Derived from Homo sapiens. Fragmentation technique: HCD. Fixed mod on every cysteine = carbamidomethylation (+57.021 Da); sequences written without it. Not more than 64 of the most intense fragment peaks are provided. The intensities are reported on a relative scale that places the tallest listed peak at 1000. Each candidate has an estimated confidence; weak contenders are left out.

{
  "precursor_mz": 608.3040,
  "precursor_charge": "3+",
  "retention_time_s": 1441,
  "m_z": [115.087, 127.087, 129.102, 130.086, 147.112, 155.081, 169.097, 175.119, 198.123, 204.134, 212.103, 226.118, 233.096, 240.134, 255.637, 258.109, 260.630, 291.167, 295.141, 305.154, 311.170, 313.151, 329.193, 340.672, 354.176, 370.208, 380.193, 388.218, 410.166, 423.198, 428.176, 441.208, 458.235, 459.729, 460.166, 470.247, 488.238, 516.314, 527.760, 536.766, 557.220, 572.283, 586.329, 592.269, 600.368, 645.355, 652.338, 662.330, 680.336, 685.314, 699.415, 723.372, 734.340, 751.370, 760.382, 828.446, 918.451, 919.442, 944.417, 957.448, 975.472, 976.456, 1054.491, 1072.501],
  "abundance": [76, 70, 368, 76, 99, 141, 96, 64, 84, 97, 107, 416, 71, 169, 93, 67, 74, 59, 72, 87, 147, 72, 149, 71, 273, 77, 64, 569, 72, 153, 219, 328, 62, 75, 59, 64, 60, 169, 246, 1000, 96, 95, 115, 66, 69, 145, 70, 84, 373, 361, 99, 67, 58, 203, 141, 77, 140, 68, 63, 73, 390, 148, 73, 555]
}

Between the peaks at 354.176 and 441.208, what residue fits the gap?
The match is serine (S): gap 87.032, residue mass 87.032.

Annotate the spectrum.
147.112: y_1+ +K, 204.134: y_2+ +G, 291.167: y_3+ +S, 388.218: y_4+ +P, 516.314: y_5+ +K, 645.355: y_6+ +E, 760.382: y_7+ +D, 918.451: y_9+ +GT, 459.729: y_9++, 975.472: y_10+ +G, 488.238: y_10++, 536.766: y_11++ +P, 572.283: y_12++ +A, 226.118: b_2+ +PQ, 354.176: b_3+ +Q, 441.208: b_4+ +S, 680.336: b_7+ +PAA, 751.370: b_8+ +A, 129.102: y_1-H2O+, 130.086: y_1-NH3+, 370.208: y_4-H2O+, 527.760: y_11-H2O++, 423.198: b_4-H2O+, 592.269: b_6-NH3+, 662.330: b_7-H2O+, 734.340: b_8-NH3+, 198.123: a_2+, 652.338: a_7+, 723.372: a_8+, 127.087: int. PG-CO, 155.081: int. PG, 169.097: int. PA, 212.103: int. PGG, 240.134: int. PAA, 295.141: int. QSP-H2O, 311.170: int. PAAA, 313.151: int. QSP, 428.176: int. PGGTD, 557.220: int. PGGTDE

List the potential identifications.
PQQSPAAAPGGTDEKPSGK
Confidence: 99%
Also possible: -

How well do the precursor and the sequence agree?
Referenced to the computed m/z of 608.3025, the error is +2.4 ppm.

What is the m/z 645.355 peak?
The signal at m/z 645.355 is annotated y_6+: the last 6 residues (EKPSGK), charge 1+.